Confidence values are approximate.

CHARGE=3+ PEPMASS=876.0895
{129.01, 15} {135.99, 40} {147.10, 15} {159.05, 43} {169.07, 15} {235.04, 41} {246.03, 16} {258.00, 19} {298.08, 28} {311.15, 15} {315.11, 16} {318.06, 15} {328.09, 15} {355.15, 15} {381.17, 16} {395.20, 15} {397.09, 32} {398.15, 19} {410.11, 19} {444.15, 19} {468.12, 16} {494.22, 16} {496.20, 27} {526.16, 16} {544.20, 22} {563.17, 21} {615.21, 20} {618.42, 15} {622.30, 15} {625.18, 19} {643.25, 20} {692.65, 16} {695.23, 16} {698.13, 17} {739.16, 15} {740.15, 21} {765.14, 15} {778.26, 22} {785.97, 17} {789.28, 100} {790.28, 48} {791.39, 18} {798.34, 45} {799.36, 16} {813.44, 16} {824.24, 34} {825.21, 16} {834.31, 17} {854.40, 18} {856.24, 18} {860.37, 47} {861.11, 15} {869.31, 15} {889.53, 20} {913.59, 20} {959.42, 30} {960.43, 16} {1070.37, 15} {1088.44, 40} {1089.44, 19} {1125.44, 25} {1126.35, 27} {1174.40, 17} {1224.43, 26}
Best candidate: PAVEVQAEGEDVWQEVAPETSEVK
Certainty: 99%
PTMs: none | Intensity explained: 47% | Cleavages seen: 15 of 23 | Source protein: ATP-binding region, ATPase-like (Tery_4127, Q10X89) | Protein positions: 402-425 | Organism: Trichodesmium erythraeum | Neutral mass: 2625.247 Da | Order taken from the database: P1-A2, V3-E4, Q6-A7, G9-D11, W13-Q14, P18-E19, T20-S21
Peak assignments: 129.01 -> y1-H2O, 147.10 -> y1, 159.05 -> Imm-W, 169.07 -> b2, 246.03 -> y2, 395.20 -> y7 2+, 397.09 -> b4, 444.15 -> y4-H2O, 496.20 -> b5, 563.17 -> y5, 695.23 -> b7, 789.28 -> y7, 790.28 -> y7 iso1, 824.24 -> b8, 825.21 -> b8 iso1, 834.31 -> b15 2+, 860.37 -> y8, 959.42 -> y9, 960.43 -> y9 iso1, 1088.44 -> y10, 1089.44 -> y10 iso1, 1125.44 -> b11, 1126.35 -> b21 2+, 1224.43 -> b12

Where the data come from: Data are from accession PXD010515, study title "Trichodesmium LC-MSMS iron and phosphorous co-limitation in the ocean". The specimen is from Trichodesmium erythraeum IMS101. Conditions of this sample: strain: IMS101. Digestion of the proteins employed trypsin. Source instrument: Orbitrap Fusion. Fragment masses are of low resolution, good to about 0.5 m/z.